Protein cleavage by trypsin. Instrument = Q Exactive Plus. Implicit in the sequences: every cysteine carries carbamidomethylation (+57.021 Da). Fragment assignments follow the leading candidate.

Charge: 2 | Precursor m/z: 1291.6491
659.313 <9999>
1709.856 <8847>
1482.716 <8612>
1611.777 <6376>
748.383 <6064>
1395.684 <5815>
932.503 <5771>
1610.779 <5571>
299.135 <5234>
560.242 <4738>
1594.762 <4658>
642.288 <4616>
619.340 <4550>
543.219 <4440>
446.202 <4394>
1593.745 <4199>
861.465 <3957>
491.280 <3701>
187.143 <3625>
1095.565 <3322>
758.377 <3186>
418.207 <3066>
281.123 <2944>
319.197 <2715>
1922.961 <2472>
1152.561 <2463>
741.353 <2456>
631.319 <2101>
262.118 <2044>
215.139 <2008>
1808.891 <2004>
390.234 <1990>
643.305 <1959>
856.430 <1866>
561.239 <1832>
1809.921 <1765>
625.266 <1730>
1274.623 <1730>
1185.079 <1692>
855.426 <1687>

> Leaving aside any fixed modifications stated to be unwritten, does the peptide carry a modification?
No reportable modification.

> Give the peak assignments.
y3 +TAK = 319.197, y4 +A = 390.234, y5 +T = 491.280, y6 +Q = 619.340, y7 +E = 748.383, y8 +L = 861.465, y9 +A = 932.503, y10 +Y = 1095.565, y13 +GGW = 1395.684, y14 +S = 1482.716, y15 +Q = 1610.779, y16 +V = 1709.856, y16(2+) = 855.426, y18 +NV = 1922.961, b2 +TL = 215.139, y15-17 = 1593.745, b6-17 = 643.305, a2 = 187.143, int NF = 262.118, int PSN-18 = 281.123, int PSN = 299.135, int PSNF = 446.202, int PSNFN = 560.242, int PSNFNV = 659.313, y15 13C = 1611.777

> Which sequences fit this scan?
TLPSNFNVVQSGGWYALEQTATAK, 99%

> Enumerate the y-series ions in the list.
y3, y4, y5, y6, y7, y8, y9, y10, y13, y14, y15, y16 and y18.

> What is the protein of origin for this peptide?
Plastid lipid-associated protein/fibrillin conserved domain-containing protein (PHATRDRAFT_33731, B7FTP9), residues 33 to 56.